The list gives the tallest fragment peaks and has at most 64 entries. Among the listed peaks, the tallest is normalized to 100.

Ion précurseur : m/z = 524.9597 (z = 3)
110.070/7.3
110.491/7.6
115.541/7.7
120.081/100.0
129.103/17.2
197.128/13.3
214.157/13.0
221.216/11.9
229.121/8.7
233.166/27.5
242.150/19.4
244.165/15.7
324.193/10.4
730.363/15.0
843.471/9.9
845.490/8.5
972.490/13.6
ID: FLQLVEIKEDNPK
Assignment confidence: 0.90
Modifications: none | Elemental formula: C72H117N17O22 | Monoisotopic mass: 1571.8559 Da | Precursor error: +0.9 ppm | Share of listed intensity explained: 75% | Protein: Nucleotide-binding protein SPD_1396 (SPD_1396, Q04JI2) | Protein positions: 45-57 | Protein's organism: Streptococcus pneumoniae | Observed mass: 1571.857 Da
Matched peaks:
mz,ion
244.165,y2 +PK
730.363,y6
843.471,y7 +I
972.490,y8 +E
129.103,y1-H2O
233.166,a2
214.157,LQ-CO internal
242.150,LQ internal
120.081,immonium F

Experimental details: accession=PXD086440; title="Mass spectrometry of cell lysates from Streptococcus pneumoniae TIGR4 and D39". The study covers Streptococcus pneumoniae TIGR4 and Streptococcus pneumoniae D39. The protease here was trypsin. Spectrometer: Q Exactive HF.